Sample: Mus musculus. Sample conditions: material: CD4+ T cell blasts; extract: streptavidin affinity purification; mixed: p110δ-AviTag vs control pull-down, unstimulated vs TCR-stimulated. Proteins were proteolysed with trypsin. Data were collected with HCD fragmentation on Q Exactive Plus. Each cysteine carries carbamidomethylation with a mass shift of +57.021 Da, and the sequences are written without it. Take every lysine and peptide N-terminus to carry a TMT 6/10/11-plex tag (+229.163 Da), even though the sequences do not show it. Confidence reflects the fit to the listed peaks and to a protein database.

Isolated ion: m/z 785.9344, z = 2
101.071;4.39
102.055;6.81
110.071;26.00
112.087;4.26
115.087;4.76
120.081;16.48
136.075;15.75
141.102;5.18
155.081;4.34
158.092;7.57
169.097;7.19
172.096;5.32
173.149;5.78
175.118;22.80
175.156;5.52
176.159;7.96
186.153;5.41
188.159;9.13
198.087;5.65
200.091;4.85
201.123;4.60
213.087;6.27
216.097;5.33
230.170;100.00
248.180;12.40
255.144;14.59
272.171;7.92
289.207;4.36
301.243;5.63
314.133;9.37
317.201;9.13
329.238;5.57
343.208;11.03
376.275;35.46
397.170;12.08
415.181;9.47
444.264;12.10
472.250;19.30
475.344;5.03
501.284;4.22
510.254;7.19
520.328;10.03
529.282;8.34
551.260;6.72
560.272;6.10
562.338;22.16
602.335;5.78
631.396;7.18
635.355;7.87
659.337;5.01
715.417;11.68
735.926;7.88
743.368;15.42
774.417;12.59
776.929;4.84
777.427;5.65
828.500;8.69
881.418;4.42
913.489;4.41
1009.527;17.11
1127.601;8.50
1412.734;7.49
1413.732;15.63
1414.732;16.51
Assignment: VDGTLLVGDEAPR (prob. 99%)
Modifications: only the fixed ones
Bonds covered: 10 of 12
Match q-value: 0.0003
Protein match: Chromodomain-helicase-DNA-binding protein 8 (Chd8, Q09XV5)
Protein positions: 2323-2335
Organism: Mus musculus
Order taken from the database: V7-D9
Assignments: 102.06 E immonium, 112.09 R-17 immonium, 158.09 y(1)-17, 175.12 y(1), 230.17 whole tag, 255.14 y(2)-17, 272.17 y(2), 301.24 a(1), 329.24 b(1), 343.21 y(3), 444.26 b(2), 472.25 y(4), 501.28 b(3), 602.34 b(4), 715.42 b(5), 743.37 y(7), 776.93 precursor-18(2+), 777.43 precursor-17(2+), 828.50 b(6), 1127.60 y(11)